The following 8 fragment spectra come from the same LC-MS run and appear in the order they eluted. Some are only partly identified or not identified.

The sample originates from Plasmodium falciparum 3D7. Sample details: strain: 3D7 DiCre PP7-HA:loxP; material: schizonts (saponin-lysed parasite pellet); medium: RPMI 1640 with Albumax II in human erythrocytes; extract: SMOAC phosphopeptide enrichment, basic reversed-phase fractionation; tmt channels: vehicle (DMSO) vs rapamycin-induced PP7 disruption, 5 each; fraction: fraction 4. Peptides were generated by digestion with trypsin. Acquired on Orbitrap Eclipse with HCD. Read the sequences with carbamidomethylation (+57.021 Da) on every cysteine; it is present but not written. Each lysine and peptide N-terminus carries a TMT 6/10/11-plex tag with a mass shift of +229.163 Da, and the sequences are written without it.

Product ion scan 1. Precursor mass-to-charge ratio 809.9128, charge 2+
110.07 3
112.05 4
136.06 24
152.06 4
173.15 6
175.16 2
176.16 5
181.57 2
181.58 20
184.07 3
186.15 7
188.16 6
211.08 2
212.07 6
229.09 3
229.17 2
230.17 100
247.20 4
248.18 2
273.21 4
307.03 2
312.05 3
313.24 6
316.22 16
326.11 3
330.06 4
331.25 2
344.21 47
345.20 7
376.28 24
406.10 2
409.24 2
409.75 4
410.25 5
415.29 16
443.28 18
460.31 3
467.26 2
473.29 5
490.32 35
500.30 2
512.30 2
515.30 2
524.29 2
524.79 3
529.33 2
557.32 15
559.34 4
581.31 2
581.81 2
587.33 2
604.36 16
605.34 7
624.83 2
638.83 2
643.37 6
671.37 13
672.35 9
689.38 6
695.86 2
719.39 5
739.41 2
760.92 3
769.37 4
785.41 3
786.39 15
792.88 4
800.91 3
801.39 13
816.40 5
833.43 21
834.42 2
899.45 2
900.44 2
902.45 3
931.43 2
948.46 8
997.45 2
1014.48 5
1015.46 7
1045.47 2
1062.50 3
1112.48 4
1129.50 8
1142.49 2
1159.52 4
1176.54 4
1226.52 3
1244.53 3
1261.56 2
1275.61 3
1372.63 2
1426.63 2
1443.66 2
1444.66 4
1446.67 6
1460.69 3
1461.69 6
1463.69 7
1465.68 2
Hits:
- NVNNN[Deamidated]NDNNK (0.99)
Molecular formula: C59[13C]8H109N19[15N]2O25
Calculated monoisotopic mass: 1617.8113 Da
Error: -0.1 ppm
Matched peaks: 229.09 int. NN, 230.17 intact tag, 316.22 a1, 344.21 b1, 376.28 y1, 415.29 a2, 443.28 b2, 473.29 y2-NH3, 490.32 y2, 529.33 a3, 557.32 b3, 587.33 y3-NH3, 604.36 y3, 643.37 a4, 671.37 b4, 719.39 y4, 769.37 b5-NH3, 786.39 b5, 800.91 precursor-H2O^2+, 801.39 precursor-NH3^2+, 816.40 y5-NH3, 833.43 y5, 900.44 b6, 931.43 y6-NH3, 948.46 y6, 997.45 b7-H2O, 1015.46 b7, 1045.47 y7-NH3, 1062.50 y7, 1112.48 b8-NH3, 1129.50 b8, 1159.52 y8-NH3, 1176.54 y8, 1226.52 b9-NH3, 1275.61 y9

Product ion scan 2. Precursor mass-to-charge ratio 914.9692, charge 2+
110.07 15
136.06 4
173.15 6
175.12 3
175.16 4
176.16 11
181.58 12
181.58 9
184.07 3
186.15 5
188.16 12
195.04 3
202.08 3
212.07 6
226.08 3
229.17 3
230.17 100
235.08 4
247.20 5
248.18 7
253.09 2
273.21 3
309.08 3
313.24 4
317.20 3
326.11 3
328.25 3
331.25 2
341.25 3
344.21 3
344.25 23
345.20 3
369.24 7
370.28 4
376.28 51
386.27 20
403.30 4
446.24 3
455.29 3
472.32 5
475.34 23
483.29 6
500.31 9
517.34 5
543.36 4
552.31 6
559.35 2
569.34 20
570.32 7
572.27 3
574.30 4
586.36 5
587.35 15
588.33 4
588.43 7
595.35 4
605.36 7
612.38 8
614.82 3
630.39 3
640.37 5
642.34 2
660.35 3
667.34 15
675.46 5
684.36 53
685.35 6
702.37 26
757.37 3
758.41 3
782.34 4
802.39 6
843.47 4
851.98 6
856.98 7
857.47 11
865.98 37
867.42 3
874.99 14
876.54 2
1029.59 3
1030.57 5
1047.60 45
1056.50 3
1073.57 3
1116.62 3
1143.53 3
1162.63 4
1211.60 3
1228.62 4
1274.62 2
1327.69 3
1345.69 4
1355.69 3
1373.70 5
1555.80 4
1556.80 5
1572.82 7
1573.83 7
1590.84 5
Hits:
- RNS[Phospho]N[Deamidated]GNSNSIVK (0.90)
Molecular formula: C66[13C]8H128N21[15N]2O28P
Calculated monoisotopic mass: 1827.9246 Da
Error: -0.4 ppm
Protein's organism: Plasmodium falciparum
Matched peaks: 230.17 intact tag, 376.28 y1, 386.27 b1, 472.32 a2, 475.34 y2, 483.29 b2-NH3, 500.31 b2, 569.34 b3-H3PO4, 572.27 b9-H3PO4^2+, 588.43 y3, 675.46 y4, 684.36 b4-H3PO4, 782.34 b4, 865.98 precursor-H3PO4^2+, 876.54 y6, 1029.59 y8-H2O, 1030.57 y8-NH3, 1047.60 y8, 1056.50 b8-H3PO4, 1143.53 b9-H3PO4, 1162.63 y9, 1345.69 y11-H3PO4, 1355.69 b11-H3PO4

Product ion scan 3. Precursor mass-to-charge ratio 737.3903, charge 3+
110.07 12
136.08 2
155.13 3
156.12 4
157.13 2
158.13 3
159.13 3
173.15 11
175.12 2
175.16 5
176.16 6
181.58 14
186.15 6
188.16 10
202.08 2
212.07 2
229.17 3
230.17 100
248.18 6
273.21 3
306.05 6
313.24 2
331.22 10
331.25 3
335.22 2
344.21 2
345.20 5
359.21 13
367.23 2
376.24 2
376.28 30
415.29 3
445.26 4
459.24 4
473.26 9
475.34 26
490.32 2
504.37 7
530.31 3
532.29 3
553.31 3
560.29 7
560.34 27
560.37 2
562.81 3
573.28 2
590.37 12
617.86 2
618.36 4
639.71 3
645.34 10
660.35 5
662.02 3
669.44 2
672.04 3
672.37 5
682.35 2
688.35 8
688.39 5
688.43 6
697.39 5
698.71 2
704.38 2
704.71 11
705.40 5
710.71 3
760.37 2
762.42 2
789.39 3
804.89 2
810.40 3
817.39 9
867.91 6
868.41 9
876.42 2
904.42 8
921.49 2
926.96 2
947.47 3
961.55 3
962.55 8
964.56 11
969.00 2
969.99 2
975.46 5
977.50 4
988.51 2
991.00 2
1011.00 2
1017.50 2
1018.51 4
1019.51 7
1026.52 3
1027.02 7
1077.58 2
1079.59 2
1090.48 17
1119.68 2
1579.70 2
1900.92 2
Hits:
- ENSQESAN[Deamidated]GKDDVK isolated at M+1 (0.90)
Molecular formula: C83[13C]12H156N21[15N]3O35
Calculated monoisotopic mass: 2208.1479 Da
Protein's organism: Plasmodium falciparum
Matched peaks: 230.17 intact tag, 331.22 a1, 359.21 b1, 376.28 y1, 445.26 a2, 473.26 b2, 475.34 y2, 530.31 int. N[Deamidated]GK, 532.29 a3, 560.29 b3, 560.34 y6^2+, 590.37 y3, 617.86 y7^2+, 618.36 y7^2+ iso1, 645.34 int. N[Deamidated]GKD, 660.35 a4, 688.35 b4, 705.40 y4, 789.39 a5, 810.40 b11^2+, 817.39 b5, 867.91 b12^2+, 868.41 b12^2+ iso1, 876.42 a6, 904.42 b6, 947.47 a7, 975.46 b7, 1090.48 b8, 1119.68 y6

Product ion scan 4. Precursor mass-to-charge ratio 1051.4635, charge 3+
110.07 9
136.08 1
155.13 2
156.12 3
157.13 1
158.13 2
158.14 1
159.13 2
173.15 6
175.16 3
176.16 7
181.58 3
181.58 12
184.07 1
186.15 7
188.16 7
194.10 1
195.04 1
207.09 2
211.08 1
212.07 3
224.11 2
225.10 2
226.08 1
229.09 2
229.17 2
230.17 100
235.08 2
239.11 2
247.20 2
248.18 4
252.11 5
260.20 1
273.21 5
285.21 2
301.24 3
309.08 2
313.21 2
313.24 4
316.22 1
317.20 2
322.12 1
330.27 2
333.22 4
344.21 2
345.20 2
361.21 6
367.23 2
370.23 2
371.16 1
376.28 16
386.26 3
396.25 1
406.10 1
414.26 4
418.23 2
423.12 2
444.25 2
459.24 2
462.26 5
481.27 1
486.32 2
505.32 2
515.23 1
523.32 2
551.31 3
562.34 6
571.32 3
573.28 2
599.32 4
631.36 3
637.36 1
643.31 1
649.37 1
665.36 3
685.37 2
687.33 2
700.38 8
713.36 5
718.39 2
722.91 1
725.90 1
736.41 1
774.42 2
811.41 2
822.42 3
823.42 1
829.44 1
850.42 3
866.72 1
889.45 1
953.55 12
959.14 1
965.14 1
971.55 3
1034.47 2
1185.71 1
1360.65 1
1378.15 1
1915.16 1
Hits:
- MTHNHS[Phospho]NNNNDNM[Oxidation]KQS[Phospho]SGEK isolated at M+2 (0.70)
- MTHNHS[Phospho]N[Deamidated]NNNDNM[Oxidation]KQS[Phospho]SGEK isolated at M+1 (0.10)
- MTHNHS[Phospho]NNNNDNM[Oxidation]KQSS[Phospho]GEK isolated at M+2 (0.10)
Protein's organism: Plasmodium falciparum
Matched peaks for the leading candidate: 110.07 H immonium, 230.17 intact tag, 333.22 a1, 361.21 b1, 376.28 y1, 444.25 b2-H2O, 462.26 b2, 505.32 y2, 562.34 y3, 571.32 a3, 599.32 b3, 631.36 y4-H2O, 649.37 y4, 685.37 a4, 713.36 b4, 718.39 y5-H3PO4, 822.42 a5, 850.42 b5

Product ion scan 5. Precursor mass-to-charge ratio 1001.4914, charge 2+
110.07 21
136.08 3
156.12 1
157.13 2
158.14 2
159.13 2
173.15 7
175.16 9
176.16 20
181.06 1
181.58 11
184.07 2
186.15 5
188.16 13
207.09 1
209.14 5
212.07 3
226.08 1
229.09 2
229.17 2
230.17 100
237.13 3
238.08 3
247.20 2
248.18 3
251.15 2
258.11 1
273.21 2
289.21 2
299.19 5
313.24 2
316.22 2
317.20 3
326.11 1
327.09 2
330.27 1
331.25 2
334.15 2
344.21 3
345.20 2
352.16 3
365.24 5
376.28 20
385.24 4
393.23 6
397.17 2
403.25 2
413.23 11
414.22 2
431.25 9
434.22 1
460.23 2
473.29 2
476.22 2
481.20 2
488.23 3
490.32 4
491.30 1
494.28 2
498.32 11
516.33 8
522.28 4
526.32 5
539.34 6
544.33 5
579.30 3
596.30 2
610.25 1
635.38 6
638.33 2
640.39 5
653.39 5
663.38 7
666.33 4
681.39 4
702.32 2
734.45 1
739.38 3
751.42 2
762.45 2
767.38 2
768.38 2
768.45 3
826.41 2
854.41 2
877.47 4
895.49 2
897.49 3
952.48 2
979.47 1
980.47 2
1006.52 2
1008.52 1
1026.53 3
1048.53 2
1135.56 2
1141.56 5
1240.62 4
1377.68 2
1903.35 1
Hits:
- S[Phospho]NIHVDEEQTYK isolated at M+1 (0.99)
Molecular formula: C78[13C]8H136N19[15N]2O31P
Calculated monoisotopic mass: 1999.9658 Da
Protein's organism: Plasmodium falciparum
Matched peaks: 110.07 H immonium, 136.08 Y immonium, 230.17 intact tag, 352.16 int. HVD, 376.28 y1, 397.17 b1, 413.23 b2-H3PO4, 481.20 int. HVDE, 488.23 b6^2+, 526.32 b3-H3PO4, 539.34 y2, 596.30 a3, 640.39 y3, 663.38 b4-H3PO4, 751.42 y4-NH3, 762.45 b5-H3PO4, 768.45 y4, 877.47 b6-H3PO4, 897.49 y5, 1006.52 b7-H3PO4, 1008.52 y6-H2O, 1026.53 y6, 1135.56 b8-H3PO4, 1141.56 y7, 1240.62 y8, 1377.68 y9

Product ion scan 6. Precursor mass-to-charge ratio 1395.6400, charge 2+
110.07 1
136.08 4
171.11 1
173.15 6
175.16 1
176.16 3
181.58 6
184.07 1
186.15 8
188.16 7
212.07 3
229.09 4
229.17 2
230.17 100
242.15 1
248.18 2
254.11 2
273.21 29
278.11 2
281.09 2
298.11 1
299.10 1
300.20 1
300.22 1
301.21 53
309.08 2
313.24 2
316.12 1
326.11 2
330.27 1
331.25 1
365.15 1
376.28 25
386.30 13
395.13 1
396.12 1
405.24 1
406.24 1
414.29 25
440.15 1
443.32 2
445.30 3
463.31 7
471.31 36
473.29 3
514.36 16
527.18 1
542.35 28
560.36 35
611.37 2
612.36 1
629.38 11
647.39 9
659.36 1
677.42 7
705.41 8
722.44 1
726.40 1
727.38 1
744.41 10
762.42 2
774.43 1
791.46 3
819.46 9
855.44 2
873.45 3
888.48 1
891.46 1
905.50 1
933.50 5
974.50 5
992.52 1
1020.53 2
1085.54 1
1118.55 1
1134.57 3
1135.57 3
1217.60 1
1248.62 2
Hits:
- AIGAYNNSNNNNNQT[Phospho]EDSPSK (0.99)
Molecular formula: C105[13C]8H179N32[15N]2O46P
Calculated monoisotopic mass: 2789.2659 Da
Error: -0.2 ppm
Protein's organism: Plasmodium falciparum
Specificity: one end was not made by the enzyme
Matched peaks: 136.08 Y immonium, 171.11 int. IG, 229.09 int. NN, 230.17 intact tag, 242.15 int. IGA, 273.21 a1, 278.11 int. YN, 298.11 int. NNS-H2O, 301.21 b1, 316.12 int. NNS, 376.28 y1, 386.30 a2, 414.29 b2, 443.32 a3, 445.30 y2-H2O, 463.31 y2, 471.31 b3, 514.36 a4, 542.35 b4, 560.36 y3, 629.38 y4-H2O, 647.39 y4, 677.42 a5, 705.41 b5, 744.41 y5-H2O, 762.42 y5, 791.46 a6, 819.46 b6, 873.45 y6-H2O, 891.46 y6, 905.50 a7, 933.50 b7, 974.50 y7-H3PO4, 1020.53 b8, 1134.57 b9, 1135.57 b9 iso1, 1248.62 b10

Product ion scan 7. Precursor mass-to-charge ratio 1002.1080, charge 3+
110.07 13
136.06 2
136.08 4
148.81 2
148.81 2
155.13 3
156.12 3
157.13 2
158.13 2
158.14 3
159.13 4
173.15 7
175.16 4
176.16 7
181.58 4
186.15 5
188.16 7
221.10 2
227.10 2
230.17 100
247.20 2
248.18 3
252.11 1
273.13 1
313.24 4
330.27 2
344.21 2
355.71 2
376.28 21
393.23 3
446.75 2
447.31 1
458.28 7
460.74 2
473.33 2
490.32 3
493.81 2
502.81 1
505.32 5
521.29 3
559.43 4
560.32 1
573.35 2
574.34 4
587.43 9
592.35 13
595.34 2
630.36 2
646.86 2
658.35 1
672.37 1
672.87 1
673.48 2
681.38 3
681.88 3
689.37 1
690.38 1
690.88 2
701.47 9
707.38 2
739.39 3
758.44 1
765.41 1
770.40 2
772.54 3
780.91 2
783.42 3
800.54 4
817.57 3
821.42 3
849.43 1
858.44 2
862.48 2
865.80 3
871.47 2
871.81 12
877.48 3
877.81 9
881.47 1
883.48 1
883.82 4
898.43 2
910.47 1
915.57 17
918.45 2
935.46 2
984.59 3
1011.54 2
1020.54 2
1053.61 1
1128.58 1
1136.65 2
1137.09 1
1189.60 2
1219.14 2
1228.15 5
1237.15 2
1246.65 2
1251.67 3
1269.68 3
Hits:
- KNVDS[Phospho]S[Phospho]T[Phospho]DS[Phospho]KNNDSEK (0.98)
Molecular formula: C100[13C]16H198N26[15N]4O53P4
Calculated monoisotopic mass: 3003.3089 Da
Error: -2.2 ppm
Protein's organism: Plasmodium falciparum
Matched peaks: 230.17 intact tag, 376.28 y1, 458.28 b4^2+, 505.32 y2, 559.43 a1, 574.34 y3-H2O, 587.43 b1, 592.35 y3, 646.86 y7^2+, 673.48 a2, 681.38 y8-H3PO4^2+, 681.88 y8-H3PO4^2+ iso1, 689.37 y4-H2O, 701.47 b2, 707.38 y4, 772.54 a3, 800.54 b3, 821.42 y5, 915.57 b4, 935.46 y6, 984.59 b5-H3PO4

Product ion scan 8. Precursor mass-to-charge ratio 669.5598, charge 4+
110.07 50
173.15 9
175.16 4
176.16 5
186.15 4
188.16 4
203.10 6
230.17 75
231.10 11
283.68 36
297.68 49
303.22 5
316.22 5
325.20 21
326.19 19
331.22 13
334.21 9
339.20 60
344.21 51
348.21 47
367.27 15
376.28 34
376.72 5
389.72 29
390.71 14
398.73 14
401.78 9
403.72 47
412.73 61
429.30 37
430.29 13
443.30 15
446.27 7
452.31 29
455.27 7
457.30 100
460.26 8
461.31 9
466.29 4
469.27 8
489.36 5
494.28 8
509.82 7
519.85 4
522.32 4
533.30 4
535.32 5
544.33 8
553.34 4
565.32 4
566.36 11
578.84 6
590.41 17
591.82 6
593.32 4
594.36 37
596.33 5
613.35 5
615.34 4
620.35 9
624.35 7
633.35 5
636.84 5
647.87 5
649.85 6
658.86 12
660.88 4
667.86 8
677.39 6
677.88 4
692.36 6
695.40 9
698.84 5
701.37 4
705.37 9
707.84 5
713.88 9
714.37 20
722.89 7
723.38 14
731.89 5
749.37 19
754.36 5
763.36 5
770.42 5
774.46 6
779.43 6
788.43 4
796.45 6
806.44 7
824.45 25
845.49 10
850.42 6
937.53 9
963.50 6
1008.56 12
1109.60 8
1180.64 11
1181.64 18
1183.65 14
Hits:
- NIHTEIQS[Phospho]CS[Phospho]DTS[Phospho]KK (0.85)
- NIHTEIQS[Phospho]CS[Phospho]DT[Phospho]SKK (0.15)
These differ only in where the modification sits.
Molecular formula: C94[13C]12H181N25[15N]3O43P3S
Calculated monoisotopic mass: 2674.2085 Da
Error: +0.6 ppm
Protein's organism: Plasmodium falciparum
Matched peaks for the leading candidate: 110.07 H immonium, 203.10 int. TE-CO, 230.17 intact tag, 231.10 int. TE, 297.68 b3^2+, 316.22 a1, 339.20 b4-H2O^2+, 344.21 b1, 348.21 b4^2+, 367.27 y2^2+, 376.28 y1, 401.78 y3-H3PO4^2+, 403.72 b5-H2O^2+, 412.73 b5^2+, 429.30 a2, 452.31 y4-H3PO4^2+, 457.30 b2, 460.26 b6-H2O^2+, 469.27 b6^2+, 509.82 y5-H3PO4^2+, 533.30 b7^2+, 566.36 a3, 593.32 y6-H3PO4^2+, 594.36 b3, 695.40 b4, 796.45 a5, 806.44 b5-H2O, 824.45 b5, 937.53 b6